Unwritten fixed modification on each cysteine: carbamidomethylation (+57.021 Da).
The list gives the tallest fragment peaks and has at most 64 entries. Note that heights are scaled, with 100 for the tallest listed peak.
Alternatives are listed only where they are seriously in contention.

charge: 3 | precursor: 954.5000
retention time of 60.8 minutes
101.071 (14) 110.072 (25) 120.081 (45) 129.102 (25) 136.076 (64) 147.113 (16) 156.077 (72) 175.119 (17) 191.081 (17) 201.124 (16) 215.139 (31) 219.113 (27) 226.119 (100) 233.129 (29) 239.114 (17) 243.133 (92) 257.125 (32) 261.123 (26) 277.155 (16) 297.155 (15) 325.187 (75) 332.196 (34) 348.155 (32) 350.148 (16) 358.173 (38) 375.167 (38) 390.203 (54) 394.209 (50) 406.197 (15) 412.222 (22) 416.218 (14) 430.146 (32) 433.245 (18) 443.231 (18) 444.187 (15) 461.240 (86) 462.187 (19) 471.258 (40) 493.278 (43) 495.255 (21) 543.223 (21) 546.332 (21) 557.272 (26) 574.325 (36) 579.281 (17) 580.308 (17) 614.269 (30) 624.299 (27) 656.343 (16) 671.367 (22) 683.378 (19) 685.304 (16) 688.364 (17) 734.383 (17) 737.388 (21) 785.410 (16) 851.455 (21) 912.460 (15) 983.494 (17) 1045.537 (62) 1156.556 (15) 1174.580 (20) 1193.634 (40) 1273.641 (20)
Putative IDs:
  LEFAIYPAPQVSTAVVEPYNSILTTH selected as M+1 (prob. 0.90)
Modified residues: none; Elemental formula: C133H202N30O40; Monoisotopic mass: 2859.4695 Da; Matched intensity: 75%; Precursor neutral mass: 2860.478 Da (M+1 peak)
Peak assignments:
- 101.071: immonium Q
- 110.072: immonium H
- 120.081: immonium F
- 136.076: immonium Y
- 156.077: y1
- 201.124: int(SI)
- 215.139: a2
- 219.113: int(FA)
- 226.119: int(PQ)
- 233.129: int(YP-CO)
- 239.114: y2-H2O
- 243.133: b2
- 257.125: y2
- 261.123: int(YP)
- 277.155: int(IY)
- 297.155: int(APQ)
- 325.187: int(PQV)
- 332.196: int(FAI)
- 348.155: int(EFA)
- 358.173: y3
- 375.167: int(PYN)
- 390.203: b3
- 394.209: int(PAPQ)
- 412.222: int(PQVS)
- 433.245: a4
- 443.231: b4-H2O
- 461.240: b4
- 471.258: y4
- 493.278: int(PAPQV)
- 546.332: a5
- 574.325: b5
- 579.281: y10-NH3²⁺
- 580.308: int(PAPQVS)
- 671.367: y6
- 688.364: int(PYNSIL)
- 737.388: b6
- 785.410: y7
- 1045.537: y9
- 1156.556: y10-H2O
- 1174.580: y10
- 1273.641: y11

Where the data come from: Origin (species): Homo sapiens. Sample details: material: ejaculated spermatozoa. Ions fragmented via HCD.